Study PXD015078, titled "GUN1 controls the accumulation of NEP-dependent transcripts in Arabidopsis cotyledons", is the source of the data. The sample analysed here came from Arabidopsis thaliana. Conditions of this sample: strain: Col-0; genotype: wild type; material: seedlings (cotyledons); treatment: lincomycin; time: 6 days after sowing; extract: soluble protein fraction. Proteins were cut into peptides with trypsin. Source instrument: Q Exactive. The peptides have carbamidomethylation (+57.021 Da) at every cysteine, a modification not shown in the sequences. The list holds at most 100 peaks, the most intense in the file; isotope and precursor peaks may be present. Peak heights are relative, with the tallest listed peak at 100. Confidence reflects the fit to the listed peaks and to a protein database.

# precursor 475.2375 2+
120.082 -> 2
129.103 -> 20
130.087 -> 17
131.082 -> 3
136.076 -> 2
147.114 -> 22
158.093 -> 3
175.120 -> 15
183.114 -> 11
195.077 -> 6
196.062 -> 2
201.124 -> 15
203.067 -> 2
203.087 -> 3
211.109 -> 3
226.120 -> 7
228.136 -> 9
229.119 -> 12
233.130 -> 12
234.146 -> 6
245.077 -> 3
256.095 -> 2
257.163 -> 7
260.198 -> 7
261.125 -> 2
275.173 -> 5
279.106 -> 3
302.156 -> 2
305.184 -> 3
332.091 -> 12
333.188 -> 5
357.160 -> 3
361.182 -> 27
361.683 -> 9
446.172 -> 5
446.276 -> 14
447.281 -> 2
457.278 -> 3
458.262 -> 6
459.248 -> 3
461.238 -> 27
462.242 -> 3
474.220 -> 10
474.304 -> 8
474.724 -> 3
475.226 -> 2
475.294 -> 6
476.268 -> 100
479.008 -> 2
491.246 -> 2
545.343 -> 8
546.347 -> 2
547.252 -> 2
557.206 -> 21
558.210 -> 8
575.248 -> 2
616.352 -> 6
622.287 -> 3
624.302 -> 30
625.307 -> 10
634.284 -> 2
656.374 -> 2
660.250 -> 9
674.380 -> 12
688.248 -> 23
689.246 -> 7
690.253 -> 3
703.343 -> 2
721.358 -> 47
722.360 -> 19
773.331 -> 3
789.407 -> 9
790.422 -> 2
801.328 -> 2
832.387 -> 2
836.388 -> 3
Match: IDPYGEGAK
Estimated confidence: almost certain
Mods: none; Formula: C42H64N10O15; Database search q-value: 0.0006; Residues whose order the peaks leave open: G5-E6, G7-A8
Labelled peaks: 129.103 y1-H2O; 130.087 y1-NH3; 136.076 immonium Y; 147.114 y1; 201.124 a2; 211.109 b2-H2O; 229.119 b2; 233.130 int. PY-CO; 257.163 y3-H2O; 261.125 int. PY; 275.173 y3; 361.182 y7^2; 361.683 y7^2 M+1; 461.238 y5; 462.242 y5 M+1; 575.248 int. PYGEGA; 624.302 y6; 625.307 y6 M+1; 703.343 y7-H2O; 721.358 y7; 722.360 y7 M+1; 836.388 y8